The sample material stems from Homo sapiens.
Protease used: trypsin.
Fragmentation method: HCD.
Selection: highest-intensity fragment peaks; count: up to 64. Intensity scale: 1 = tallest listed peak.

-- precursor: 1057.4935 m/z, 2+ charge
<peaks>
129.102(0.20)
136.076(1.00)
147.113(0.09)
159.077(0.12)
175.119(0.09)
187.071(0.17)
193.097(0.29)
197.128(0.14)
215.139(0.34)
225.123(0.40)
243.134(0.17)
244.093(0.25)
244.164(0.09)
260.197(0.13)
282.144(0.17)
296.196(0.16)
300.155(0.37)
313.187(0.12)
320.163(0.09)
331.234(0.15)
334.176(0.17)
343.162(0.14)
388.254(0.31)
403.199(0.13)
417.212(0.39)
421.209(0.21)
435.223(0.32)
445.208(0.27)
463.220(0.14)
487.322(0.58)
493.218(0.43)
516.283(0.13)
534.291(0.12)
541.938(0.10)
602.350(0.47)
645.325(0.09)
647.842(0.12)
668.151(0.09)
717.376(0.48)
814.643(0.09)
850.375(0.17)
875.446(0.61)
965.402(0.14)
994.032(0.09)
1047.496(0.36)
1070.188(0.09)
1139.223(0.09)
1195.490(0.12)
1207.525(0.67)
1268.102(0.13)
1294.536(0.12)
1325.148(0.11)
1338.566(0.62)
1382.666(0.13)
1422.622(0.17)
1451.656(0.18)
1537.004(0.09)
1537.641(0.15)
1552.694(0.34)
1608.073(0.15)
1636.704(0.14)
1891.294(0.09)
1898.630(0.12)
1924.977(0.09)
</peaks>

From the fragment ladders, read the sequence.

A neutral mass of 2112.972 Da follows from the precursor at m/z 1057.4935 with charge 2+.

y ions: C-terminus first, starting mass water plus a proton (19.018):
y1 147.113: +128.095 = K
y2 260.197: +113.084 = L/I
y3 331.234: +71.037 = A
y4 388.254: +57.020 = G
y5 487.322: +99.068 = V
y6 602.350: +115.028 = D
y7 717.376: +115.026 = possibly D
y9 875.446: +158.070 = a gap that fits A + S, or G + T (order open)
y11 1047.496: +172.050 = a gap that fits D + G (order open)
y12 1207.525: +160.029 = C(+57.02)
y13 1338.566: +131.041 = M
y14 1451.656: +113.090 = L/I
y15 1552.694: +101.038 = T
The last y ion falls 561.29 short of MH+, which corresponds to a gap (residues unknown)

Series: b; read from: N-terminus; start: a proton (1.007):
b2 243.134: +242.127 = a gap that fits E + L/I, or K + N (order open)
b3 300.155: +57.021 = G
b4 463.220: +163.065 = Y

Between the cleavages of b 463.220 and y 1552.694, by the precursor mass: 99.07 = V

That gives (242.127 Da)GYVTLMC(+57.02)(172.050 Da)(158.070 Da)(115.026 Da)DVGALK; these steps do not settle the rest. L = Leu or Ile.

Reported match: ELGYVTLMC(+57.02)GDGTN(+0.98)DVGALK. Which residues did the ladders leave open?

- EL: calculated 242.127, observed 242.127
- GD: calculated 172.048, observed 172.050
- GT: calculated 158.069, observed 158.070
- N(+0.98): calculated 115.027, observed 115.026
Total: 2112.971 Da calculated, 2112.972 Da from the precursor.

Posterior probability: 0.99
Annotation:
129.10	y1-H2O
136.08	immonium Y
147.11	y1
159.08	int(GT)
215.14	a2
225.12	b2-H2O
243.13	b2
260.20	y2
282.14	b3-H2O
300.16	b3
320.16	int(GYV)
331.23	y3
334.18	int(LGY)
343.16	int(DVGA)
388.25	y4
421.21	int(GYVT)
435.22	a4
445.21	b4-H2O
463.22	b4
487.32	y5
602.35	y6
645.33	b6-H2O
717.38	y7
875.45	y9
1047.50	y11
1207.53	y12
1338.57	y13
1451.66	y14
1552.69	y15